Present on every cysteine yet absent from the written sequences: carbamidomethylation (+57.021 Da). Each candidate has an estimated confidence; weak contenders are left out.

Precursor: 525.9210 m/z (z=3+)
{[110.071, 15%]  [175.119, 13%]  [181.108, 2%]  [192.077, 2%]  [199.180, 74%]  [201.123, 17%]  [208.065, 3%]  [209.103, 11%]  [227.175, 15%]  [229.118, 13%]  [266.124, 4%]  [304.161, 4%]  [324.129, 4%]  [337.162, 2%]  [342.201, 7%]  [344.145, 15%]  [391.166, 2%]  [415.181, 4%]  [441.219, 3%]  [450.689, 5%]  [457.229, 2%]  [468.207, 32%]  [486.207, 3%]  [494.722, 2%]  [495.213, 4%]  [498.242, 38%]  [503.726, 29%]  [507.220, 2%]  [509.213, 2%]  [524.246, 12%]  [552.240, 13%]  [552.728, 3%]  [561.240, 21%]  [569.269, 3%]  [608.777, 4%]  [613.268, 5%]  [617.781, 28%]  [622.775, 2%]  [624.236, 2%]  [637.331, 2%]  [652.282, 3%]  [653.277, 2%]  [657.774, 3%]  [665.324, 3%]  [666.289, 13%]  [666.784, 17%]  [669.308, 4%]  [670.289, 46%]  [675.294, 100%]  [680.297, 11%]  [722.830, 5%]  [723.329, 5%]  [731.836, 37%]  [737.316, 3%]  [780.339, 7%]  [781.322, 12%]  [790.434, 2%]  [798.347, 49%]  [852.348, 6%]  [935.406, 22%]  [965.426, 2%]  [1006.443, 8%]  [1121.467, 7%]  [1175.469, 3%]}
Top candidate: IIDLDAHQGN(deam)GHER, probability 0.99
Monoisotopic mass: 1574.7437 Da
Error: -1.6 ppm
Matched intensity: 89%
Cleavages seen: 13 of 13
Protein: Histone deacetylase 11 (HDAC11, Q96DB2)
Residues: 177-190
Protein's organism: Homo sapiens
Neutral mass: 1574.741 Da
Order not shown by the fragments: none
Matched peaks: y1 (175.119), y2 (304.161), y3 (441.219), y4 (498.242), y5 (613.268), y6 (670.289), y7 (798.347), y8 (935.406), y8^2+ (468.207), y9 (1006.443), y9^2+ (503.726), y10 (1121.467), y10^2+ (561.240), y11^2+ (617.781), y12^2+ (675.294), y13^2+ (731.836), b2 (227.175), b3 (342.201), y6-18 (652.282), y7-18 (780.339), y7-17 (781.322), y7-17^2+ (391.166), y9-18^2+ (494.722), y9-17^2+ (495.213), y10-17^2+ (552.728), y11-18^2+ (608.777), y12-18^2+ (666.289), y12-17^2+ (666.784), y13-18^2+ (722.830), y13-17^2+ (723.329), a2 (199.180), int(AH-28) (181.108), int(ID-28) (201.123), int(AH) (209.103), int(ID) (229.118), int(HQ) (266.124), int(DAH) (324.129), int(AHQ) (337.162), int(DLD) (344.145), int(DLDA) (415.181), int(IDLD) (457.229), imm(H) (110.071)

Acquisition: The sample was sourced from Homo sapiens. Peptide fragmentation: HCD.